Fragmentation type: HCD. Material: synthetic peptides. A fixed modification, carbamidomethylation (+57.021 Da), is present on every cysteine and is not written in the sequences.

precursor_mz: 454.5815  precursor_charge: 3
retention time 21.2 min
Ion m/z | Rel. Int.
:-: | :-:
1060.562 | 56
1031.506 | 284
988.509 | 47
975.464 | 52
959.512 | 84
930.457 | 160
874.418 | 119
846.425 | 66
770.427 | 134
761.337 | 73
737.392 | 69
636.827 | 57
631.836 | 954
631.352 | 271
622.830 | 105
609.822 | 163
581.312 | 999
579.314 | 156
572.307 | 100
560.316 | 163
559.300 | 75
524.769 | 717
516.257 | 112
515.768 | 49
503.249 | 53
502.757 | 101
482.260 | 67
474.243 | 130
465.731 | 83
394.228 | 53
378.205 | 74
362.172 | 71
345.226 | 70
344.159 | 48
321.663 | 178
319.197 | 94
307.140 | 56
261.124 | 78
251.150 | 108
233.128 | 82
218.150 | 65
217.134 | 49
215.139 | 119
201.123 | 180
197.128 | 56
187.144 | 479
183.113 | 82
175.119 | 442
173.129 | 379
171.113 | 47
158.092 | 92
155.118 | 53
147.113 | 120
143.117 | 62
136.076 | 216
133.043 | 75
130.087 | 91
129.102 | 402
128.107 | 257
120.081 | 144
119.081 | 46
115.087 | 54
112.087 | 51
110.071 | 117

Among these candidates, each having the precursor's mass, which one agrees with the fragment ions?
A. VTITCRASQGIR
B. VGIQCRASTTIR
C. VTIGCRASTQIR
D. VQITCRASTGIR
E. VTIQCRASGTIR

Option A. Looking at matched b and y ions, we get 10 for A, 2 for B, 5 for C, 3 for D and 5 for E.

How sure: 99%
Ion assignments:
mz,ion
581.312,y10++
631.836,y11++
524.769,y9++
187.144,int TI-CO
175.119,y1
173.129,a2
1031.506,y9-NH3
631.352,y6
201.123,b2
560.316,y5
930.457,y8-NH3
770.427,y7-NH3
474.243,y8++
215.139,int TI
516.257,y9-NH3++
622.830,y11-H2O++
572.307,y10-H2O++
158.092,y1-NH3
465.731,y8-NH3++
183.113,b2-H2O
133.043,immonium C(cam)
345.226,y3
143.117,int GI-CO
197.128,int TI-H2O
394.228,y7++
112.087,immonium R-NH3
515.768,y9-H2O++
344.159,int ASQG
171.113,int GI